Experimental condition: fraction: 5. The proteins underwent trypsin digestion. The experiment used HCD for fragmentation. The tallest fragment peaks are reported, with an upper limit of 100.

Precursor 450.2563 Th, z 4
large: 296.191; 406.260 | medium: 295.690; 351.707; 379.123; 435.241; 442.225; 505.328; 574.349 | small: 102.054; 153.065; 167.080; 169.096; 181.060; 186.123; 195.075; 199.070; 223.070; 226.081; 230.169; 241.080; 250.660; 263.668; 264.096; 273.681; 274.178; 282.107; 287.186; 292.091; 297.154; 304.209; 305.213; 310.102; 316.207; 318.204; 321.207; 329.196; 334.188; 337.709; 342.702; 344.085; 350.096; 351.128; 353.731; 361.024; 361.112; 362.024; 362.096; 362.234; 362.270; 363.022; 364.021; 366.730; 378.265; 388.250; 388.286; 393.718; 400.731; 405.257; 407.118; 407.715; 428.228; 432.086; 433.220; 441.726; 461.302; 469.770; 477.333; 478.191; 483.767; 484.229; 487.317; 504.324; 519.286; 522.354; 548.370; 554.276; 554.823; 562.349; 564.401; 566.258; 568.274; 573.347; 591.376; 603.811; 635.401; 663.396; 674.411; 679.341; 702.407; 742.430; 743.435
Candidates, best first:
#1 [TMTpro]-SLGTHS[Phospho]PAVLK[TMTpro]: 0.85
Modified residues: a TMTpro tag on the N-terminus, phosphorylation on S6 and a TMTpro tag on K11
Elemental formula: C65[13C]14H135N16[15N]4O24P
Calculated monoisotopic mass: 1797.0047 Da
Error: -4.8 ppm
Bonds covered: 7 of 10
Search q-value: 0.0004
Measured neutral mass: 1796.996 Da
Residues the ladder does not order: S1-L2, P7-A8, L10-K11
Fragment annotation:
m/z 305.213: cleaved tag
m/z 400.731: b5²⁺
m/z 435.241: b6-H3PO4²⁺
m/z 477.333: a2
m/z 483.767: b7-H3PO4²⁺
m/z 484.229: b6²⁺
m/z 487.317: b2-H2O
m/z 505.328: b2
m/z 519.286: b8-H3PO4²⁺
m/z 562.349: b3
m/z 564.401: y2
m/z 568.274: b8²⁺
m/z 635.401: a4
m/z 663.396: b4